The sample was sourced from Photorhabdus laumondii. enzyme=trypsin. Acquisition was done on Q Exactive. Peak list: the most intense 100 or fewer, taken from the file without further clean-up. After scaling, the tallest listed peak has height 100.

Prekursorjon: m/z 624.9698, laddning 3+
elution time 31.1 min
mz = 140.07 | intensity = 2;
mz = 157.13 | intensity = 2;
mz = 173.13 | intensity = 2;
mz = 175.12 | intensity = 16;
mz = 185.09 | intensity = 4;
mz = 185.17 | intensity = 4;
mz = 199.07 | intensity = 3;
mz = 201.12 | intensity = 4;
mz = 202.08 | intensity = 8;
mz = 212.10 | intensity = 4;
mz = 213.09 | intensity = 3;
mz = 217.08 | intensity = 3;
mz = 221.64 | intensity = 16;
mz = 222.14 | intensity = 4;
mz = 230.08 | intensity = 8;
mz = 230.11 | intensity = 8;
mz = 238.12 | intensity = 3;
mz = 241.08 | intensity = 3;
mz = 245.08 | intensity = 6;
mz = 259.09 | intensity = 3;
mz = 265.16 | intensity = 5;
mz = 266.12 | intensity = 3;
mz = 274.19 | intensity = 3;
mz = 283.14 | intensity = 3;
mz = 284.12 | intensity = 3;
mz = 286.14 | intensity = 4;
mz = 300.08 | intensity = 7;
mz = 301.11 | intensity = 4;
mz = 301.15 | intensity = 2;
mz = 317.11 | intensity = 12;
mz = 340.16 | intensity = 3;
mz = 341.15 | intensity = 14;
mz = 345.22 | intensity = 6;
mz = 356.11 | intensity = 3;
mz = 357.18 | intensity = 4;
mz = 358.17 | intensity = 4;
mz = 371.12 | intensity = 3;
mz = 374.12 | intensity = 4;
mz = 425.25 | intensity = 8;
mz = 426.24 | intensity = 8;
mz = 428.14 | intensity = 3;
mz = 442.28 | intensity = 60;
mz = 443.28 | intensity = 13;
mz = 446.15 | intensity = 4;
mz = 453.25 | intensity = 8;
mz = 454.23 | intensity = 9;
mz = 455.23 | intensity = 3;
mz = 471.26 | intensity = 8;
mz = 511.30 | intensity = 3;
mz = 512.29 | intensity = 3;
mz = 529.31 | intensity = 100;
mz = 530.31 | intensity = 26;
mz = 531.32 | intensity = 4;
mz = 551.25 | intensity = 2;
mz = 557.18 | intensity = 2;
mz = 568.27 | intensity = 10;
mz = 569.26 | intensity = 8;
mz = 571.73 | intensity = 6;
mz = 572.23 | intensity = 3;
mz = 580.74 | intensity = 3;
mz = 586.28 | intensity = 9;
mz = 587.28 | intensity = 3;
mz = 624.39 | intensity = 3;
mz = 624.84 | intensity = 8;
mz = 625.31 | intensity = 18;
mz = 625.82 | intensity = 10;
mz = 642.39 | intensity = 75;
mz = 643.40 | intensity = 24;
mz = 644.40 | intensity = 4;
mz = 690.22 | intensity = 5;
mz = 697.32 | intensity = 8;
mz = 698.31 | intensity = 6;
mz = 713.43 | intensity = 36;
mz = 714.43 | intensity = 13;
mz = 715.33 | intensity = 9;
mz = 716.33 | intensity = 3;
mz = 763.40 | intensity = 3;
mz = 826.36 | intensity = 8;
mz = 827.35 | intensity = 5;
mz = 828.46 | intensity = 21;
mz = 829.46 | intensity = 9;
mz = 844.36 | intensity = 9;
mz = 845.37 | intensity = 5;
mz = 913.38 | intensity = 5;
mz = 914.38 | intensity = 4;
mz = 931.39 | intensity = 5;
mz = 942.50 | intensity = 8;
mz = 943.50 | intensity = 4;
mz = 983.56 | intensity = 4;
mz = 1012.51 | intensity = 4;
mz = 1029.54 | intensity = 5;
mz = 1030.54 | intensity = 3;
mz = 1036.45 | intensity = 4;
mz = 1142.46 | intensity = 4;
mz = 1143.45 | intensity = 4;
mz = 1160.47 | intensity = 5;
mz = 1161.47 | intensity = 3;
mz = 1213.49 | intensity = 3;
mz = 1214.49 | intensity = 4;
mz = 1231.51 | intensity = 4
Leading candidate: QTAGLDEESNDALSPAVR
Assignment confidence: 0.99
Mods: none | Calculated mass: 1871.8861 Da | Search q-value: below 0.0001 | Organism: Photorhabdus laumondii
Annotated peaks: 173.13 -> internal LS-CO; 175.12 -> y1; 185.09 -> internal SP; 199.07 -> internal ES-H2O; 201.12 -> internal LS; 202.08 -> internal SN; 212.10 -> b2-H2O; 213.09 -> b2-NH3; 217.08 -> internal ES; 221.64 -> y4++; 222.14 -> y4++ isotope; 230.08 -> internal ND; 230.11 -> b2; 241.08 -> internal EE-H2O; 245.08 -> internal DE; 259.09 -> internal EE; 265.16 -> y5++; 274.19 -> y2; 283.14 -> b3-H2O; 284.12 -> b3-NH3; 286.14 -> internal GLD; 301.11 -> internal NDA; 301.15 -> b3; 317.11 -> internal SND; 340.16 -> b4-H2O; 341.15 -> b4-NH3; 345.22 -> y3; 356.11 -> internal DEE-H2O; 357.18 -> internal AGLD; 358.17 -> b4; 374.12 -> internal DEE; 425.25 -> y4-NH3; 442.28 -> y4; 443.28 -> y4 isotope; 446.15 -> internal ESND; 453.25 -> b5-H2O; 454.23 -> b5-NH3; 455.23 -> b5-NH3 isotope; 471.26 -> b5; 511.30 -> y5-H2O; 512.29 -> y5-NH3; 529.31 -> y5; 530.31 -> y5 isotope; 531.32 -> y5 2nd isotope; 568.27 -> b6-H2O; 569.26 -> b6-NH3; 586.28 -> b6; 587.28 -> b6 isotope; 642.39 -> y6; 643.40 -> y6 isotope; 644.40 -> y6 2nd isotope; 697.32 -> b7-H2O; 698.31 -> b7-H2O isotope; 713.43 -> y7; 714.43 -> y7 isotope; 715.33 -> b7; 716.33 -> b7 isotope; 826.36 -> b8-H2O; 827.35 -> b8-NH3; 828.46 -> y8; 829.46 -> y8 isotope; 844.36 -> b8; 845.37 -> b8 isotope; 913.38 -> b9-H2O; 914.38 -> b9-H2O isotope; 942.50 -> y9; 943.50 -> y9 isotope; 1012.51 -> y10-NH3; 1029.54 -> y10; 1030.54 -> y10 isotope; 1142.46 -> b11-H2O; 1143.45 -> b11-H2O isotope; 1160.47 -> b11; 1161.47 -> b11 isotope; 1213.49 -> b12-H2O; 1214.49 -> b12-NH3; 1231.51 -> b12